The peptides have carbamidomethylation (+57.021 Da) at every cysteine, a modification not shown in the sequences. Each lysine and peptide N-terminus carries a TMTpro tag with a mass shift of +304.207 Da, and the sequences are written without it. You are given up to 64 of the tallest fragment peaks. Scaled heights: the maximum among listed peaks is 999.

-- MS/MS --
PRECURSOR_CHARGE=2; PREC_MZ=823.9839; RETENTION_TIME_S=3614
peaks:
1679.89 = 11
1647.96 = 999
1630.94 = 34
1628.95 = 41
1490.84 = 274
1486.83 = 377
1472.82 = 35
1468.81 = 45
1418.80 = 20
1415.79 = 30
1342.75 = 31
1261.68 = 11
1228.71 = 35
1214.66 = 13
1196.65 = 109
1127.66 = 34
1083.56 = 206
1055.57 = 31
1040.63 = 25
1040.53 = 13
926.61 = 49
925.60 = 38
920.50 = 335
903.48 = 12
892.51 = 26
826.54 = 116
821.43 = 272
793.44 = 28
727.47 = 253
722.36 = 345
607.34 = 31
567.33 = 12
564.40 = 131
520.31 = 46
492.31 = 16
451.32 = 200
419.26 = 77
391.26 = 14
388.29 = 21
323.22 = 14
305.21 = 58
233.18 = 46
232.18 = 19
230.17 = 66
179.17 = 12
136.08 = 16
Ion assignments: 451.32: y1 +K | 564.40: y2 +L | 727.47: y3 +Y | 826.54: y4 +V | 925.60: y5 +V | 1040.63: y6 +D | 1127.66: y7 +S | 1228.71: y8 +T | 419.26: b1 +N | 520.31: b2 +T | 607.34: b3 +S | 722.36: b4 +D | 821.43: b5 +V | 920.50: b6 +V | 1083.56: b7 +Y | 1196.65: b8 +L | 903.48: b6-NH3 | 391.26: a1 | 492.31: a2 | 793.44: a5 | 892.51: a6 | 1055.57: a7 | 136.08: immonium Y | 305.21: tag ion
Leading candidate: NTSDVVYLK
Probability: 99%
PTMs: only the fixed ones | Molecular formula: C62[13C]14H125N13[15N]4O22 | Precursor error: -0.2 ppm | Matched intensity: 53% | Bonds covered: 8 of 8 | Precursor neutral mass: 1645.953 Da | Residues whose order the peaks leave open: none

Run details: In terms of species, the sample is from Rattus norvegicus. Sample details: material: hippocampus; time: aged (70 weeks old at start); tmt mix: ethanol gavage and water gavage rats; fraction: 4. The digest was prepared with trypsin. MS instrument: Q Exactive HF.